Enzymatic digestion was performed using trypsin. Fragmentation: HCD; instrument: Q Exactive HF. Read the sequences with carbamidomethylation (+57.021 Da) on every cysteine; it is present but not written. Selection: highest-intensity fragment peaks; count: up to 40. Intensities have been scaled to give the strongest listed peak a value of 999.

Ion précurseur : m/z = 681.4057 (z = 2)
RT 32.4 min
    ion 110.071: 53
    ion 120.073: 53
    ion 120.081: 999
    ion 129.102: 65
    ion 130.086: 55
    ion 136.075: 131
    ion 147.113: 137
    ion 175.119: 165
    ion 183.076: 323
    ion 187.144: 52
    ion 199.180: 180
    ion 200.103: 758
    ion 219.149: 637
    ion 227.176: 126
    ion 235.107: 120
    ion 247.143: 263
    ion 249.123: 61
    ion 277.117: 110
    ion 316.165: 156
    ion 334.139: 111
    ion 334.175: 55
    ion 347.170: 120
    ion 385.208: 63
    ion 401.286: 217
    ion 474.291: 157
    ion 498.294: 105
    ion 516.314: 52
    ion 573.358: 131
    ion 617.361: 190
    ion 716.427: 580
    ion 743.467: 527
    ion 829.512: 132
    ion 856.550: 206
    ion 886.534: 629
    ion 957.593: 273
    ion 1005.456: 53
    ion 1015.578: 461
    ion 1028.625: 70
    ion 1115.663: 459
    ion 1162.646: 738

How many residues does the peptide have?
The peptide is 13 residues long.

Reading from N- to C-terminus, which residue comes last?
That is lysine (K).

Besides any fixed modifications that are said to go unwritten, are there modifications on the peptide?
No reportable modification.

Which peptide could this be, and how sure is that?
VFSATLGLVDIVK, confident

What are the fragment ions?
Imm-F = 120.081; a2 = 219.149; y7 = 743.467; y11 = 1115.663; y9 = 957.593; b2 = 247.143; y8 = 856.550; y4 = 474.291; b3-H2O = 316.165; y1 = 147.113; y5 = 573.358; int FS = 235.107; y10 = 1028.625; y1-H2O = 129.102; int GLVD = 385.208; b3 = 334.175; y1-NH3 = 130.086